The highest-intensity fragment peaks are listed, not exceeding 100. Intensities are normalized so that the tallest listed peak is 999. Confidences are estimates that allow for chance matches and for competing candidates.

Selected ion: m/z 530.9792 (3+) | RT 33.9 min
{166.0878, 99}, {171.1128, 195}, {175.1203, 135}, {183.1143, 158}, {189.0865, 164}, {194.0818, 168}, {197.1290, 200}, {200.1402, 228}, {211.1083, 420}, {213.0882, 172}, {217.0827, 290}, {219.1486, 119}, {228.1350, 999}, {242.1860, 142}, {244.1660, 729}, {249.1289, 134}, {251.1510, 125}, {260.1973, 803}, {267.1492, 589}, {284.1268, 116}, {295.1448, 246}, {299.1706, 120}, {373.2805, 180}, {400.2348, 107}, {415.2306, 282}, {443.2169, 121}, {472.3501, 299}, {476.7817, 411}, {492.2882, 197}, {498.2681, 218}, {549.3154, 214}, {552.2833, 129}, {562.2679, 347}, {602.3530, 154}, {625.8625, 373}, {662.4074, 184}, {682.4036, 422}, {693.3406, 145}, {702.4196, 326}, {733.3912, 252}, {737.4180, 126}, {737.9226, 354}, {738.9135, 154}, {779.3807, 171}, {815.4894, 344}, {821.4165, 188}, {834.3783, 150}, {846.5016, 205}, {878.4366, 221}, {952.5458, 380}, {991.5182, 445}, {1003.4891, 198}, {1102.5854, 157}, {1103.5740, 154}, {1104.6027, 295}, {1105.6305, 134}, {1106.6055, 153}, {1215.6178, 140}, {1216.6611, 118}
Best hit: VQLGIQHIDDVILK
Confidence in the match: confident, 99%
Modifications: none
Precursor mass error: +1.1 ppm
Intensity explained: 38%
Order not shown by the fragments: V1-Q2, G4-Q6, I8-D10, L13-K14
Explained peaks: 260.20 -> y2 | 373.28 -> y3 | 472.35 -> y4 | 815.49 -> y7 | 952.55 -> y8 | 476.78 -> y8(2+) | 625.86 -> y11(2+) | 682.40 -> y12(2+) | 228.14 -> b2 | 242.19 -> y2-H2O | 737.92 -> y13-NH3(2+) | 211.11 -> b2-NH3 | 200.14 -> a2 | 299.17 -> internal-QLG | 443.22 -> internal-IDDV

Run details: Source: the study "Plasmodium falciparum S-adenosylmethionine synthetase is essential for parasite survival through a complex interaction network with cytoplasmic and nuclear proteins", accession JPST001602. Sample conditions: organism: Plasmodium falciparum; strain: NF54; extract: streptavidin pull-down of biotinylated proteins; method: nanoLC-MS/MS Orbitrap Exploris 480 DDA positive mode. Proteolytic enzyme: trypsin. Dissociation method: HCD.